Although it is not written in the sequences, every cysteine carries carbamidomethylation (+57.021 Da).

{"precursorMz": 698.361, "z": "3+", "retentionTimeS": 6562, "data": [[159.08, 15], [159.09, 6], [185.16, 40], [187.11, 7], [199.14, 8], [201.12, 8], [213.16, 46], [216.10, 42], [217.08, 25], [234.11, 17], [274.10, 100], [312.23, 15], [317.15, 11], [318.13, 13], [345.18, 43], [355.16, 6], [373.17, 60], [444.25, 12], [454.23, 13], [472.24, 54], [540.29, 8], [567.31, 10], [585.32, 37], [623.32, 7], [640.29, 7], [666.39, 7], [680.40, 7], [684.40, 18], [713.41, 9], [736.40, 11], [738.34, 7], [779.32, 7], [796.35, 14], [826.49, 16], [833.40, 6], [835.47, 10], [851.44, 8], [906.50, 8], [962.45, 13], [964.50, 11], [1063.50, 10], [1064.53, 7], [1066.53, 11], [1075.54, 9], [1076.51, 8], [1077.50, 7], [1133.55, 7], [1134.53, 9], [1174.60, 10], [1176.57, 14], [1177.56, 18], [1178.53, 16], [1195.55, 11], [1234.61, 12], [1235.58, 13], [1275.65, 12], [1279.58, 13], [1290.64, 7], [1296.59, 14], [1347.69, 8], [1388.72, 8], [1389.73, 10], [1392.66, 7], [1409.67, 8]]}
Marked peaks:
159.08	b2
159.09	Imm-W
185.16	int(VI-28)
199.14	int(VV)
213.16	int(VI)
216.10	y2-18
217.08	y2-17
234.11	y2
274.10	b3
312.23	int(VVI)
317.15	y3-18
318.13	y3-17
345.18	a4
355.16	b4-18
373.17	b4
444.25	a5
454.23	b5-18
472.24	b5
567.31	b6-18
585.32	b6
640.29	y12-17^2
666.39	b7-18
684.40	b7
779.32	y8-17
796.35	y8
1178.53	y11-17
1195.55	y11
1279.58	y12-17
1296.59	y12
1392.66	y13-17
1409.67	y13
ID: TGDVVIVLTGWRPGSGYTNT
Chance of being right: 0.99
Chemical formula: C93H145N25O30; Bonds covered: 10 of 19; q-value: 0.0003; Precursor neutral mass: 2092.061 Da; Termini: one end was not made by the enzyme

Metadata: The sample comes from Cricetulus griseus. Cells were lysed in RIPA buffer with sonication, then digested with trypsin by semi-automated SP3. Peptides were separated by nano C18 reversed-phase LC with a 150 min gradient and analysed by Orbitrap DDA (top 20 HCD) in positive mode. The sample: strain: CHO-K1 (monoclonal antibody producing); material: cells; medium: SFM-II; treatment: 37 °C (no shift). Cleaved with trypsin. Tandem mass spectra were obtained on Orbitrap Eclipse by means of HCD fragmentation.